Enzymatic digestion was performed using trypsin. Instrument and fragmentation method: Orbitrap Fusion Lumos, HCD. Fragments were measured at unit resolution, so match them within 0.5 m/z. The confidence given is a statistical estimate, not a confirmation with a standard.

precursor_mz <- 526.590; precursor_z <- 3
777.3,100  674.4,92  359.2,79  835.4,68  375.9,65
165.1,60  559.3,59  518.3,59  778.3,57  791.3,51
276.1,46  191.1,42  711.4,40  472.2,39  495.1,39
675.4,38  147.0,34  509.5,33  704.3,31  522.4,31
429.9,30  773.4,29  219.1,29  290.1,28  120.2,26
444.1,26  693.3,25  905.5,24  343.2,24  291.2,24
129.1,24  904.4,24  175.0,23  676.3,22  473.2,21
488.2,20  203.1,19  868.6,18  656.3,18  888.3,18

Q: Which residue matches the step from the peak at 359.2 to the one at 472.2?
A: For a gap of 113.0, the match is leucine or isoleucine (L/I), with residue mass 113.1.

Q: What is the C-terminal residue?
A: Arginine (R)

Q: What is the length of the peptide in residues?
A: The peptide has 15 residues.

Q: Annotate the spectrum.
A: 175.0 [y1 +R] | 359.2 [y3 +SP] | 472.2 [y4 +L] | 559.3 [y5 +S] | 674.4 [y6 +D] | 495.1 [y9++ +DSL] | 704.3 [b7] | 791.3 [b8 +S] | 904.4 [b9 +L] | 656.3 [y6-H2O] | 773.4 [b8-H2O] | 693.3 [b14-H2O++] | 675.4 [y6 13C]

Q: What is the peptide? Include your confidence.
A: SNRGSSDSLDSLSPR
Conf.: 0.99
Other possibilities: -

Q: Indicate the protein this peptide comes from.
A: Neurabin-1 (Ppp1r9a, H3BJD6), residues 180 to 194.